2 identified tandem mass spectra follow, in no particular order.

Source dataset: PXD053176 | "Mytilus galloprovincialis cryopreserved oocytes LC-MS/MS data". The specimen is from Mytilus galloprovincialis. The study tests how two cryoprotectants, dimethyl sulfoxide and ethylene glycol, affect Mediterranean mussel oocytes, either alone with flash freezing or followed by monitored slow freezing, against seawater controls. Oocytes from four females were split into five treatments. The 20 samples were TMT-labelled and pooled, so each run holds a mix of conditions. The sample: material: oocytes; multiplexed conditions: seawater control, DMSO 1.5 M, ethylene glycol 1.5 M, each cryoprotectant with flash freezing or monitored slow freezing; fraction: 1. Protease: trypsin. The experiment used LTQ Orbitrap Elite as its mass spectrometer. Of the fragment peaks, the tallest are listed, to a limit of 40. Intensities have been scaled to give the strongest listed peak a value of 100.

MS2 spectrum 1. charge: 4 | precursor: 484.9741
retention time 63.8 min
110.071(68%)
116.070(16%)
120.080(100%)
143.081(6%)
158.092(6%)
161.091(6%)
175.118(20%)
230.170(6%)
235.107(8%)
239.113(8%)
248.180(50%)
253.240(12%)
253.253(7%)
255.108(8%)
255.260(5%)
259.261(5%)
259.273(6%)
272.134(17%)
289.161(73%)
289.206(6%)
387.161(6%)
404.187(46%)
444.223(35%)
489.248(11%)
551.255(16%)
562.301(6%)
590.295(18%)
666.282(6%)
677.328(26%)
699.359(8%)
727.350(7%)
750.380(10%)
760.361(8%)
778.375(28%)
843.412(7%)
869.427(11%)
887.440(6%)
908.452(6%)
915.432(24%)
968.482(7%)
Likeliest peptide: [TMT6plex]-STSGDTHLGGEDFDNR [99%]
Monoisotopic mass: 1935.8762 Da
Assigned peaks:
175.118,y1+ +R
289.161,y2+ +N
404.187,y3+ +D
551.255,y4+ +F
666.282,y5+ +D
562.301,b4+
677.328,b5+ +D
778.375,b6+ +T
915.432,b7+ +H
158.092,y1-NH3+
272.134,y2-NH3+
387.161,y3-NH3+
760.361,b6-H2O+
289.206,a1+
750.380,a6+
887.440,a7+
239.113,int(TH)
110.071,H immonium
120.080,F immonium
230.170,whole tag

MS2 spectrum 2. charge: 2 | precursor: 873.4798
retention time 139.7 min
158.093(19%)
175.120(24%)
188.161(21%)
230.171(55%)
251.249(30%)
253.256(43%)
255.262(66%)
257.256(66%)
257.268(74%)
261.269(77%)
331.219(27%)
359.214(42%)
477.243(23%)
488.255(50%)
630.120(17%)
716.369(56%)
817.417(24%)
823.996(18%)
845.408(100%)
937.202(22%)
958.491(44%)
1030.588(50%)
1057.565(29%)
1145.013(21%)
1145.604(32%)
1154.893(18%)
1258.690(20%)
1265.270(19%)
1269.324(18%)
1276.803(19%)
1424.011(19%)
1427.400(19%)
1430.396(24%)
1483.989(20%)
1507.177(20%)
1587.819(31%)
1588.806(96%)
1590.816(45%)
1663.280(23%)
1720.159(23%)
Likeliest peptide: [TMT6plex]-EEIDEIVLVGGSTR [99%]
Monoisotopic mass: 1744.9410 Da
Assigned peaks:
175.120,y1+ +R
477.243,y5+
1030.588,y10+
1145.604,y11+ +D
1258.690,y12+ +I
359.214,b1+ +[TMT6plex]-E
488.255,b2+ +E
716.369,b4+ +ID
845.408,b5+ +E
958.491,b6+ +I
1057.565,b7+ +V
158.093,y1-NH3+
331.219,a1+
817.417,a5+
230.171,whole tag